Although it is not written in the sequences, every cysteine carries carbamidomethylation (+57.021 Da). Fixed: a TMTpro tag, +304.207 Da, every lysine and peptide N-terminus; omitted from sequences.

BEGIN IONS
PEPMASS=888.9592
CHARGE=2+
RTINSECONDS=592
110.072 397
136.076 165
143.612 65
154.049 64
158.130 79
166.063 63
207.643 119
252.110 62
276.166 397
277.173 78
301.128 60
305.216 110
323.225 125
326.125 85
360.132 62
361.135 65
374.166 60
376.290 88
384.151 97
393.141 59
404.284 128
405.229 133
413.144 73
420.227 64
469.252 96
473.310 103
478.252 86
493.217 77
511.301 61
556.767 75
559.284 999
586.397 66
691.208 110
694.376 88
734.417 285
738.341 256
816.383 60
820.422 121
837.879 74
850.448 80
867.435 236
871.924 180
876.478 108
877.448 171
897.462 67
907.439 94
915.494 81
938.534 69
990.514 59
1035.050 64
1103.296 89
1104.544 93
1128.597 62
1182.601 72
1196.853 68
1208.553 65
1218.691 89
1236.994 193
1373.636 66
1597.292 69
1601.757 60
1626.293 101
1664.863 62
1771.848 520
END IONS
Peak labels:
y2: 276.17
y5: 559.28
y12: 1373.64
b1: 404.28
b4: 820.42
b5: 877.45
b6: 990.51
y3-NH3: 374.17
a1: 376.29
cleaved tag: 305.22
Peptide call: VWDDGIIDPADTR (firm, 99%)
Mods: only the fixed ones | Error: +1.3 ppm | Intensity explained: 27% | Cleavages seen: 6 of 12 | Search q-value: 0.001 | Taxon: Homo sapiens

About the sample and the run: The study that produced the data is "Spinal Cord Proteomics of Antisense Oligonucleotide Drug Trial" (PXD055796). Taxon: Homo sapiens. Sample conditions: run type: fraction series; material: spinal cord tissue; extract: high-pH reversed-phase peptide fraction; fraction: 55. Protein cleavage by trypsin. Fragmentation by HCD; spectra measured on Orbitrap Astral.